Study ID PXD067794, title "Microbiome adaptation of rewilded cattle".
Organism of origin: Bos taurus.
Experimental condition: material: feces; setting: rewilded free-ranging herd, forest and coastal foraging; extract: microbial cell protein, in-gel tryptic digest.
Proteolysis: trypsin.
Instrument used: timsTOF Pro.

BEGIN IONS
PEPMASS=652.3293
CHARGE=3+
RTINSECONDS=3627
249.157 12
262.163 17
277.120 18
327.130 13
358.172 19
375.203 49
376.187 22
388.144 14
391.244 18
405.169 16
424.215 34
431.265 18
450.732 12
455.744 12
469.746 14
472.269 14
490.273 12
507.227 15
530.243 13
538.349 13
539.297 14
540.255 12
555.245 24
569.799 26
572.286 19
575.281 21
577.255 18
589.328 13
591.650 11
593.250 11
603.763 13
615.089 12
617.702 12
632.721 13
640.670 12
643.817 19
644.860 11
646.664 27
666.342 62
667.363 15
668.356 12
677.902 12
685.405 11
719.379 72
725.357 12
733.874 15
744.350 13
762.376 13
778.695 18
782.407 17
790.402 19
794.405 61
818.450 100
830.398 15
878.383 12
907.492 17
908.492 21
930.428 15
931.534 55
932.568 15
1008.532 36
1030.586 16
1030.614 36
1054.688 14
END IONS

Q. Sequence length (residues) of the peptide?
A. Number of residues: 17.

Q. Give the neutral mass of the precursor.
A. Using (m/z − 1.00728) × 3, the mass is 1953.966 Da.

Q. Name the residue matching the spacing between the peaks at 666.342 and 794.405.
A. The peaks are 128.063 apart, matching glutamine (Q) with residue mass 128.059.

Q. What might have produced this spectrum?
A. EFVLSEGNATLQEIYNK
Certainty: 0.99

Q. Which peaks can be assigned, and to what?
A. y5 = 666.342; y6 = 794.405; y8 = 1008.532; y3 = 424.215; parent-NH3+++ = 646.664; b3 = 376.187; y14++ = 790.402; b3-H2O = 358.172; b2 = 277.120; y7 = 907.492; y13++ = 733.874; b9-NH3 = 930.428; internal SEGN = 388.144; b7-H2O = 744.350; b7 = 762.376; y13-NH3++ = 725.357

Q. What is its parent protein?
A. Indoleamine 2,3-dioxygenase 1 (IDO1, F1N7C5), residues 373 to 389.

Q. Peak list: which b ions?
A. b2, b3 and b7.